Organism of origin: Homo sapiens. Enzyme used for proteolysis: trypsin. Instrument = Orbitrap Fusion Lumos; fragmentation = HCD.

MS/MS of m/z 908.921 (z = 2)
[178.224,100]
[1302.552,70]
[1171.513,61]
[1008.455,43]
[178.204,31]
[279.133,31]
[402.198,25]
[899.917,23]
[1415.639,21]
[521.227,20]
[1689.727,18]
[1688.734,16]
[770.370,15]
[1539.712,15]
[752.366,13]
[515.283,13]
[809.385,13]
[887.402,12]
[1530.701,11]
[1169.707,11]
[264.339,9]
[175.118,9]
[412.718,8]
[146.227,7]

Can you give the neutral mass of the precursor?
1815.827 Da, i.e. (m/z − 1.00728) × 2.

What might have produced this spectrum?
KGTDIMYTGTLDC(cam)WR, near certain

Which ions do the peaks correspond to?
175.12: y1 | 402.20: b4 | 515.28: b5 | 521.23: y3 | 809.39: b7 | 899.92: p-H2O(2+) | 1008.46: y8 | 1171.51: y9 | 1302.55: y10 | 1415.64: y11 | 1688.73: y14 | 1689.73: y14+i

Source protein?
ADP/ATP translocase 2 (SLC25A5, P05141), residues 245 to 259.

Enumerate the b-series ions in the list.
b4, b5 and b7.